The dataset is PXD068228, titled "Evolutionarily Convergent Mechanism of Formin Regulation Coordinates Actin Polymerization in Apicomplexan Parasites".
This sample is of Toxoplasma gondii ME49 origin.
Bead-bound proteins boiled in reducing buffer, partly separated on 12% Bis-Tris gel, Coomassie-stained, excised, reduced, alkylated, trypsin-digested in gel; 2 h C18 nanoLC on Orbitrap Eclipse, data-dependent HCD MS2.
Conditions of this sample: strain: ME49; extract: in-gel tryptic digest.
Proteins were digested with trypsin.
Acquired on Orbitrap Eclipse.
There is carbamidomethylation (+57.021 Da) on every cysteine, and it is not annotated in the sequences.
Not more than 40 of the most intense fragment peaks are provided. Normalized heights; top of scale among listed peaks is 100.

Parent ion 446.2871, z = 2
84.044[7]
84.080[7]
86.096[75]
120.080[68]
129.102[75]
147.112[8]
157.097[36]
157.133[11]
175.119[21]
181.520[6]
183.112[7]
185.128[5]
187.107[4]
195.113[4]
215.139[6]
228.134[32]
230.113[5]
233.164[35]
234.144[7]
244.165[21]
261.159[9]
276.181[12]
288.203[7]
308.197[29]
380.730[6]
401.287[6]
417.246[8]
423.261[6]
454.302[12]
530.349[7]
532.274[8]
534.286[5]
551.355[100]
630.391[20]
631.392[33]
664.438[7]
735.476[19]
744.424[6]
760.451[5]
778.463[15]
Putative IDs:
#1 GVALPPLPK 99%
Modified residues: none
Explained intensity: 62%
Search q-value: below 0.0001
Protein match: Uncharacterized protein (TGME49_313480, S8ERD7)
Location: 471-479
Taxon: Toxoplasma gondii
Precursor neutral mass: 890.560 Da
Order not shown by the fragments: G1-V2, P6-L7
Annotated peaks: 147.112 -> y1, 244.165 -> y2, 454.302 -> y4, 551.355 -> y5, 276.181 -> y5²⁺, 664.438 -> y6, 735.476 -> y7, 157.097 -> b2, 228.134 -> b3, 630.391 -> b7-H2O, 129.102 -> a2, 157.133 -> int. AL-CO, 185.128 -> int. AL, 195.113 -> int. PP, 308.197 -> int. LPP, 84.080 -> imm K-NH3, 86.096 -> imm L/I